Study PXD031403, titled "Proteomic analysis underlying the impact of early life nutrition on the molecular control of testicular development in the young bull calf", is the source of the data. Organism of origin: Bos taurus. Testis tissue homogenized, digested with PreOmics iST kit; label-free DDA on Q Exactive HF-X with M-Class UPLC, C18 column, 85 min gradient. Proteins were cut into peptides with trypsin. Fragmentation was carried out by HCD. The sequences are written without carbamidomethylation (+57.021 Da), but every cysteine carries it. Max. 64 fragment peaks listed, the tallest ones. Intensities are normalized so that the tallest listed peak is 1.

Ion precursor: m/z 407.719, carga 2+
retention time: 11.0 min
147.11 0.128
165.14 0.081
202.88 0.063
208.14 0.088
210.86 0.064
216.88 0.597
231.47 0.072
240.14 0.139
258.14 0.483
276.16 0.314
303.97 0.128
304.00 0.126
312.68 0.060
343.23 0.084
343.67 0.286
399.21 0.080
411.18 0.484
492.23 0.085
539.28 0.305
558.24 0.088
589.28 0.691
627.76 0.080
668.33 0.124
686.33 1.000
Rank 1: KPPTDEK
Confidence: almost certain, 98%
Molecular formula: C35H59N9O13
Monoisotopic mass: 813.4232 Da
Explained intensity: 72%
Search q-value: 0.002
From protein: Glutathione S-transferase A1 (GSTA1, Q28035)
Location: 205-211
Measured neutral mass: 813.423 Da
Stretches of unproven order: T4-D5
Identified fragments:
* 147.11 = y1
* 208.14 = b2-H2O
* 258.14 = y2-H2O
* 276.16 = y2
* 343.67 = y6++
* 399.21 = p-NH3++
* 411.18 = int(PPTD)
* 492.23 = y4
* 539.28 = b5
* 589.28 = y5
* 668.33 = b6
* 686.33 = y6